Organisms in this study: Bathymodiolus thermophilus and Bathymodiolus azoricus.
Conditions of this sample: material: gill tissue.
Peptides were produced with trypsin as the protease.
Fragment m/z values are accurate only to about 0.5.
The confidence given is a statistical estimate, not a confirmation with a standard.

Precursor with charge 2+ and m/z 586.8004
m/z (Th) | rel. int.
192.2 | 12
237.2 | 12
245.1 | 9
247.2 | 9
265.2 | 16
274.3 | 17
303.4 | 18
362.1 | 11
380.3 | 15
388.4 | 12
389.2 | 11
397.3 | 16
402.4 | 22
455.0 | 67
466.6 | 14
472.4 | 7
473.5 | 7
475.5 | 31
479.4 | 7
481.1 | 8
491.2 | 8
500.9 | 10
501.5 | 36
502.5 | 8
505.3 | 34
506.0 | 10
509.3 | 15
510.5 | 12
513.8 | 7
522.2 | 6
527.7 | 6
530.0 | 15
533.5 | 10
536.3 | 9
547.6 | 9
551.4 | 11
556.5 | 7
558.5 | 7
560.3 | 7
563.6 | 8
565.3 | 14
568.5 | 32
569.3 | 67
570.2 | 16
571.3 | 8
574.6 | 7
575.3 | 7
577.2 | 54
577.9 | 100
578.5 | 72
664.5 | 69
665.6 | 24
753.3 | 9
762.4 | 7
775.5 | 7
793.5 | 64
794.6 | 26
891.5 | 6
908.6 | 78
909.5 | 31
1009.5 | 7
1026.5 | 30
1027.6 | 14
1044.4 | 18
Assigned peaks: {"577.9": "precursor-H2O²⁺", "908.6": "y7", "664.5": "y5", "455.0": "y7²⁺", "793.5": "y6", "501.5": "y4", "505.3": "y8²⁺", "909.5": "y7 isotope", "1026.5": "b8", "794.6": "y6 isotope", "665.6": "y5 isotope", "402.4": "y3", "303.4": "y2", "265.2": "b2", "397.3": "y6²⁺", "380.3": "b3", "509.3": "b4", "1027.6": "b8 isotope", "237.2": "a2", "362.1": "b3-H2O", "247.2": "b2-H2O", "491.2": "b4-H2O", "502.5": "y4 isotope", "775.5": "y6-H2O", "1009.5": "b8-NH3", "891.5": "y7-NH3"}
Sequence: YTDEYVVRK
Match confidence: almost certain
Theoretical neutral mass: 1171.5873 Da
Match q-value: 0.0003
Observed mass: 1171.586 Da
Order taken from the database: none